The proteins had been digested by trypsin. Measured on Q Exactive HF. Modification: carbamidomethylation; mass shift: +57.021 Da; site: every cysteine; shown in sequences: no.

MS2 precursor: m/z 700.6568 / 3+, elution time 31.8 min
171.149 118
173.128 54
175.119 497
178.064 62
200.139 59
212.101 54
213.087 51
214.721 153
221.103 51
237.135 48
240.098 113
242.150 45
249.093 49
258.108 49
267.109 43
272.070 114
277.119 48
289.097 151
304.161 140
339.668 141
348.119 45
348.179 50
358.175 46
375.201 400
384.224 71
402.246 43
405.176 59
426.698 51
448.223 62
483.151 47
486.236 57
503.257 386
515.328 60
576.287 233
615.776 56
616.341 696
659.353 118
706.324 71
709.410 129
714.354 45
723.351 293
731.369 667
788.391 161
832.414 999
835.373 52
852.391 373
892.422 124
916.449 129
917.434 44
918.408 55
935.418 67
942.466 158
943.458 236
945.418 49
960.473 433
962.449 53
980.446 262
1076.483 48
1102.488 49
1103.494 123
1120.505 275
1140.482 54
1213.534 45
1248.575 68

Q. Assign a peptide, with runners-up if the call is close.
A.
1. KATM(ox)QFEQCQTDLQAER, high

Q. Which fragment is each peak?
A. 175.119: y1 | 200.139: b2 | 240.098: internal EQ-H2O | 242.150: internal LQ | 258.108: internal EQ | 277.119: internal FE | 289.097: internal QC | 304.161: y2 | 358.175: y3-NH3 | 375.201: y3 | 384.224: b4-CH4SO | 405.176: internal QFE | 426.698: b7++ | 448.223: b4 | 486.236: y4-NH3 | 503.257: y4 | 576.287: b5 | 615.776: y10-H2O++ | 616.341: y5 | 659.353: b6-CH4SO | 706.324: b6-NH3 | 723.351: b6 | 731.369: y6 | 788.391: b7-CH4SO | 832.414: y7 | 835.373: b7-NH3 | 852.391: b7 | 916.449: b8-CH4SO | 942.466: y8-H2O | 943.458: y8-NH3 | 960.473: y8 | 962.449: b8-H2O | 980.446: b8 | 1076.483: b9-CH4SO | 1102.488: y9-H2O | 1120.505: y9 | 1140.482: b9 | 1248.575: y10

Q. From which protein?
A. Myosin motor domain-containing protein (DPMN_026642, A0A9D4RDQ0), residues 1654 to 1670.

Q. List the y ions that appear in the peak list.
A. y1, y2, y3, y4, y5, y6, y7, y8, y9 and y10.